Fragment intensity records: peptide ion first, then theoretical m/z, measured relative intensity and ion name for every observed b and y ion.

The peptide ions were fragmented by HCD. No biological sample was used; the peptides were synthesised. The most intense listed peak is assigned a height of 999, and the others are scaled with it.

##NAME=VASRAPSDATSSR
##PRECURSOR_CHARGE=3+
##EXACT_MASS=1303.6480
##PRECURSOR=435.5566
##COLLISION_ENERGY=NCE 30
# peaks
603.297 | 999 <y12++>,
567.779 | 685 <y11++>,
521.268 | 184 <y5+>,
450.231 | 165 <y4+>,
349.183 | 85 <y3+>,
171.113 | 78 <b2+>,
784.395 | 72 <b8+>,
636.295 | 67 <y6+>,
175.119 | 52 <y1+>,
820.380 | 45 <y8+>,
485.283 | 41 <b5+>,
891.417 | 30 <y9+>,
723.327 | 29 <y7+>,
855.432 | 29 <b9+>,
669.368 | 23 <b7+>,
524.263 | 9 <y10++>,
410.693 | 9 <y8++>,
262.151 | 9 <y2+>,
225.619 | 7 <y4++>
END

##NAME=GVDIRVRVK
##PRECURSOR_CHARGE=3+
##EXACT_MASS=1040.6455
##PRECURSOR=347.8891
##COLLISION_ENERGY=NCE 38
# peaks
385.772 | 999 <y6++>,
443.285 | 371 <y7++>,
147.113 | 276 <y1+>,
501.351 | 273 <y4+>,
320.692 | 155 <b6++>,
385.208 | 114 <b4+>,
157.097 | 110 <b2+>,
246.181 | 77 <y2+>,
402.282 | 57 <y3+>,
329.230 | 55 <y5++>
END

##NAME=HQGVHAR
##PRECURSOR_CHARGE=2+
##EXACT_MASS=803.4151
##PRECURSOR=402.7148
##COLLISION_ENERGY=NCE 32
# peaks
539.305 | 999 <y5+>,
667.363 | 957 <y6+>,
175.119 | 436 <y1+>,
266.125 | 232 <b2+>,
383.215 | 136 <y3+>,
246.156 | 84 <y2+>,
482.283 | 71 <y4+>,
422.215 | 60 <b4+>,
280.140 | 41 <b5++>,
323.146 | 30 <b3+>
END

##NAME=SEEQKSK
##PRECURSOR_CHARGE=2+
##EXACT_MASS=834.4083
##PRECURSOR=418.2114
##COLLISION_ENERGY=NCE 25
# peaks
619.341 | 999 <y5+>,
217.082 | 722 <b2+>,
147.113 | 304 <y1+>,
490.298 | 197 <y4+>,
234.145 | 168 <y2+>,
374.695 | 99 <y6++>,
689.310 | 68 <b6+>
END

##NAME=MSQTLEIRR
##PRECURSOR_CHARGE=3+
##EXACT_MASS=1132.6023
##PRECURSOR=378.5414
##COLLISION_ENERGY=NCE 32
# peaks
501.788 | 999 <y8++>,
175.119 | 389 <y1+>,
394.243 | 238 <y6++>,
222.656 | 184 <y3++>,
458.272 | 172 <y7++>,
343.719 | 95 <y5++>,
444.304 | 70 <y3+>,
787.478 | 61 <y6+>,
573.347 | 57 <y4+>,
686.431 | 48 <y5+>,
219.080 | 37 <b2+>,
287.177 | 37 <y4++>,
331.220 | 23 <y2+>,
166.114 | 2 <y2++>
END

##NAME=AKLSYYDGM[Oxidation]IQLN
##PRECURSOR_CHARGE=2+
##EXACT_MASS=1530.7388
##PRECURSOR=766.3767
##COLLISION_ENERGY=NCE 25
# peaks
643.808 | 999 <b11++>,
1158.550 | 839 <b10+>,
1045.466 | 722 <b9+>,
1286.609 | 712 <b11+>,
700.350 | 564 <b12++>,
246.145 | 514 <y2+>,
726.382 | 407 <b6+>,
200.139 | 339 <b2+>,
523.237 | 318 <b9++>,
563.319 | 296 <b5+>,
841.409 | 295 <b7+>,
374.203 | 280 <y3+>,
579.779 | 259 <b10++>,
400.255 | 193 <b4+>,
133.061 | 173 <y1+>,
691.344 | 161 <y6+>,
313.223 | 129 <b3+>,
898.430 | 94 <b8+>,
969.435 | 86 <y8+>,
487.287 | 62 <y4+>,
1132.498 | 49 <y9+>,
806.371 | 41 <y7+>,
1399.693 | 34 <b12+>,
1219.530 | 25 <y10+>,
449.719 | 16 <b8++>
END

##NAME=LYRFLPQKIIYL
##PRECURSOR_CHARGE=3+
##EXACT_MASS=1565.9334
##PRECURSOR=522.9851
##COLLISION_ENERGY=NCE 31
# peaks
693.408 | 999 <b5+>,
580.353 | 754 <b9++>,
132.102 | 521 <y1+>,
918.520 | 426 <b7+>,
295.165 | 287 <y2+>,
636.895 | 280 <b10++>,
433.256 | 188 <b3+>,
523.811 | 184 <b8++>,
437.773 | 141 <y7++>,
1046.615 | 125 <b8+>,
874.540 | 87 <y7+>,
649.428 | 87 <y5+>,
277.155 | 65 <b2+>,
395.734 | 46 <b6++>,
718.427 | 42 <b11++>,
777.487 | 39 <y6+>,
727.432 | 37 <y11++>,
1159.699 | 31 <b9+>,
790.461 | 30 <b6+>,
347.208 | 24 <b5++>,
459.763 | 22 <b7++>
END

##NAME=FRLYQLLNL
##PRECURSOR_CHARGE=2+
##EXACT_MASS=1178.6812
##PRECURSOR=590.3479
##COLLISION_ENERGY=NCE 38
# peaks
708.383 | 999 <b5+>,
821.467 | 957 <b6+>,
934.551 | 318 <b7+>,
580.324 | 281 <b4+>,
246.145 | 245 <y2+>,
1048.594 | 123 <b8+>,
132.102 | 119 <y1+>,
354.695 | 118 <b5++>,
304.177 | 111 <b2+>,
417.261 | 76 <b3+>,
411.237 | 24 <b6++>
END